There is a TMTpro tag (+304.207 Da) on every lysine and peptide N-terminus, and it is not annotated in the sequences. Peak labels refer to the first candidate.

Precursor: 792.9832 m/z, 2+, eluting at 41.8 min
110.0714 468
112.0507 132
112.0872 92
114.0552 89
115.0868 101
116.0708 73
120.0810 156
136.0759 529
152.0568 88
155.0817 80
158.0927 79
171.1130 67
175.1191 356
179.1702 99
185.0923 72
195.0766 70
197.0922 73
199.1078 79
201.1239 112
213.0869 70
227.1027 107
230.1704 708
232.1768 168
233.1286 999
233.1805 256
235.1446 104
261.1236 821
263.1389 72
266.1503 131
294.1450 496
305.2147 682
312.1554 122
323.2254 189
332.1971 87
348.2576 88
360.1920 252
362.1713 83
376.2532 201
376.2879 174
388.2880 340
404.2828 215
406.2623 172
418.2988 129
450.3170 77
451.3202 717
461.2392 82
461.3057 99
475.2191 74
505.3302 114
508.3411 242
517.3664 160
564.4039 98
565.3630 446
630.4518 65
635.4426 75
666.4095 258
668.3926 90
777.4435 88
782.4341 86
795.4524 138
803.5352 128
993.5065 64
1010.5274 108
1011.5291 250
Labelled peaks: 136.08 (imm(Y)); 305.21 (cleaved tag); 406.26 (b1); 451.32 (y1); 505.33 (b2); 564.40 (y2); 635.44 (y3); 668.39 (b3); 782.43 (b4); 803.54 (y5)
Peptide: TVYNPAALK, 0.99
PTMs: only the fixed ones; Elemental formula: C61[13C]14H123N13[15N]4O19; Protein: RNA-binding protein 26 (RBM26, Q5T8P6); Species: Homo sapiens; Residues the ladder does not order: P5-A6

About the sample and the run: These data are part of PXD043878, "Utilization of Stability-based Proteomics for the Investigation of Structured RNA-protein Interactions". The sample was prepared from Homo sapiens. Experimental condition: strain: LNCaP; material: nuclear lysate. The proteins had been digested by trypsin. Instrument used: Orbitrap Exploris 480. Fragmentation used: HCD.